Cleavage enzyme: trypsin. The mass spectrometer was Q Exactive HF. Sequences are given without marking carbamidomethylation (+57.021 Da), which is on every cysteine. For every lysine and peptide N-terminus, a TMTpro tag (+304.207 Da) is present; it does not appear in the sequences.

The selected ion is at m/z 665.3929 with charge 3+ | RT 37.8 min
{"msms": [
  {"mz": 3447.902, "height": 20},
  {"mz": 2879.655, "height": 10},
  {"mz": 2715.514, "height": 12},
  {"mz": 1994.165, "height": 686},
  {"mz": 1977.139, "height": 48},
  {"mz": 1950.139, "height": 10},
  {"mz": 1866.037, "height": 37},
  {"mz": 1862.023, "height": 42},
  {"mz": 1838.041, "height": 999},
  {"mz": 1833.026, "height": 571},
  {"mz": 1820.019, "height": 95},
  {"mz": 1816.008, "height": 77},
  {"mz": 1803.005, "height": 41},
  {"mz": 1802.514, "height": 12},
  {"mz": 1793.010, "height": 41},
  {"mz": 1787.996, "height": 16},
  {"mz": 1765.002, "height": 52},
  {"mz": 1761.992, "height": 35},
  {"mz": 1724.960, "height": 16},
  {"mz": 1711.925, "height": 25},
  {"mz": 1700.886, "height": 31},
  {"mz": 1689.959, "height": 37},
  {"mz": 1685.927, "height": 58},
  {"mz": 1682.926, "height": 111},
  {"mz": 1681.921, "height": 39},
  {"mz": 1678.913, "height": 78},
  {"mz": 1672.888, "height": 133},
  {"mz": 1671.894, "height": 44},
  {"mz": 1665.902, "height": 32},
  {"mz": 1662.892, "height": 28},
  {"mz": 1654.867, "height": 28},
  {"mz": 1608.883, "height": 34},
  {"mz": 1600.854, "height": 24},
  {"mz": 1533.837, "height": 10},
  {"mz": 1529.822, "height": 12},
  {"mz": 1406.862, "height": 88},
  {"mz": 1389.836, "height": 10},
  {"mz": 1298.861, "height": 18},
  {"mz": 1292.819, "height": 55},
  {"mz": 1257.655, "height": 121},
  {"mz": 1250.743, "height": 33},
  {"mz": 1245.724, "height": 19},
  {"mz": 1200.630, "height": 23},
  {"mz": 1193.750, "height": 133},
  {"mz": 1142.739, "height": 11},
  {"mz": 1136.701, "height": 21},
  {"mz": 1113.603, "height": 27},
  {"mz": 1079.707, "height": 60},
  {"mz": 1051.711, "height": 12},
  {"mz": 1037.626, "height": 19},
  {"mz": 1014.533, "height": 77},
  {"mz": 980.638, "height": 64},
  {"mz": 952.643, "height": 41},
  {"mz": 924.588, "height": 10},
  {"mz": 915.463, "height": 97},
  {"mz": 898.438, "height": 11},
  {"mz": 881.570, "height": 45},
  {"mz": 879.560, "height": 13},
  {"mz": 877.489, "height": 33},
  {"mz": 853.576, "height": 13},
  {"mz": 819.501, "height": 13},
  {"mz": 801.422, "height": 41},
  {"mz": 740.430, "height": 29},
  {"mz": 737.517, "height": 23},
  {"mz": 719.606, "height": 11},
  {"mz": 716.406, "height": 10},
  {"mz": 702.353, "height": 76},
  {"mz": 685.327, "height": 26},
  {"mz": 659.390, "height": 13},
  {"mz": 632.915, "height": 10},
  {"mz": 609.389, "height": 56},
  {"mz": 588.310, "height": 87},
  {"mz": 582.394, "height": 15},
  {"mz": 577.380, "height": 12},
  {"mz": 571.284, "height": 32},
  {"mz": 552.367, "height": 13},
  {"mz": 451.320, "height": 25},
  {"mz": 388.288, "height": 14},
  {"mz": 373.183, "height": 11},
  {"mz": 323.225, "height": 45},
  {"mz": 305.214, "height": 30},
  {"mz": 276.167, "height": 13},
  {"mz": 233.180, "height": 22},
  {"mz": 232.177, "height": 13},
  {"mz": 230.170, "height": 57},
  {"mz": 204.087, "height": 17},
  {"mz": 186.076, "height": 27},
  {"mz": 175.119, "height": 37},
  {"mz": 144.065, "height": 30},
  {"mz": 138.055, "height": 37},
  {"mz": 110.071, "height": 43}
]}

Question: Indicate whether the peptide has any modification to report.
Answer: No, none to report.

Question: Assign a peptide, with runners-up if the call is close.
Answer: KGSVVNVNPTNTR
Est. probability: 99%

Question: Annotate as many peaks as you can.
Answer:
y1 175.119
y2 276.167
tag ion 305.214
y3-17 373.183
y5-17 571.284
y5 588.310
precursor-18^3+ 659.390
y6-17 685.327
y6 702.353
b1 737.517
y7 801.422
a3 853.576
b3 881.570
y8-17 898.438
y8 915.463
a4 952.643
b4 980.638
y9 1014.533
a5 1051.711
b5 1079.707
y10 1113.603
b6 1193.750
y11 1200.630
y12 1257.655
b7 1292.819
b8-17 1389.836
b8 1406.862
precursor 1994.165